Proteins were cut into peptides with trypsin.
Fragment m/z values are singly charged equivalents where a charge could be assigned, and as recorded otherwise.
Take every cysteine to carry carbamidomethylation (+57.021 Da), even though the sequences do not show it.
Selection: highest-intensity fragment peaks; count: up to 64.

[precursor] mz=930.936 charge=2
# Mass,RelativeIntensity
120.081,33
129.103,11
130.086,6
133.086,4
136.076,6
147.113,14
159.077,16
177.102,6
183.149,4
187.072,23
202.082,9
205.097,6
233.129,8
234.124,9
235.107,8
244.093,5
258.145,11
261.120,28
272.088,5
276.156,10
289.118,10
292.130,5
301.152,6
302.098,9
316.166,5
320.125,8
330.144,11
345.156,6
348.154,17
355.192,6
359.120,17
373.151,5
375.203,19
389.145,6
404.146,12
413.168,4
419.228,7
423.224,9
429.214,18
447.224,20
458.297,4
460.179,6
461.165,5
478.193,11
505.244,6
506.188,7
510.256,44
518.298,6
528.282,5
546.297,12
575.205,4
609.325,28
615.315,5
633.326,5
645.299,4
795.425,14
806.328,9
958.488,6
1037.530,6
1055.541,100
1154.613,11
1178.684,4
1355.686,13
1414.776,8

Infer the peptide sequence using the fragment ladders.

The precursor sits at m/z 930.936 with charge 2+, so the neutral mass is 1859.857 Da.

y series read C-terminus first; origin at water plus a proton (19.018):
y1 147.113: +128.095 = K
y2 276.156: +129.043 = E
y3 423.224: +147.068 = F
y4 510.256: +87.032 = S
y5 609.325: +99.069 = V
y7 795.425: +186.100 = a gap consistent with S + V
y8 958.488: +163.063 = Y
y9 1055.541: +97.053 = P
y10 1154.613: +99.072 = V
y12 1355.686: +201.073 = a gap consistent with N + S
From the last y ion to the intact peptide (MH+): 505.18 = an open gap

From a start of one proton (1.007), the b ions read from the N-terminal end:
b ion 187.072: +186.065 = a gap consistent with W, or A + D, or E + G
b ion 302.098: +115.026 = D
b ion 359.120: +57.022 = G
b ion 506.188: +147.068 = F
b ion 806.328: +300.140 = a gap consistent with H + Y, or N + W

The steps fix [186.065 Da]DGF[201.073 Da]VPY[186.100 Da]VSFEK, where a mass stands for residues that they leave open.

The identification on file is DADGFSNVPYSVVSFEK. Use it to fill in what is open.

186.065 Da is DA, whose residues add up to 186.064.
201.073 Da is SN, whose residues add up to 201.075.
186.100 Da is SV, whose residues add up to 186.100.
Total: 1859.858 Da calculated, 1859.857 Da from the precursor.

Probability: 99%
Fragment ions: y1 at 147.113, y2 at 276.156, y3 at 423.224, y4 at 510.256, y5 at 609.325, y7 at 795.425, y8 at 958.488, y9 at 1055.541, y10 at 1154.613, y12 at 1355.686, b2 at 187.072, b3 at 302.098, b4 at 359.120, b5 at 506.188, b8 at 806.328, y1-H2O at 129.103, y1-NH3 at 130.086, y2-H2O at 258.145, y9-H2O at 1037.530, b6-H2O at 575.205, a2 at 159.077, a5 at 478.193, int. GF-CO at 177.102, int. SN at 202.082, int. GF at 205.097, int. FS at 235.107, int. ADG at 244.093, int. GFS at 292.130, int. SNV at 301.152, int. DGF at 320.125, int. PYS-H2O at 330.144, int. PYS at 348.154, int. VPYS at 447.224, int. PYSVVS at 633.326, imm F at 120.081, imm Y at 136.076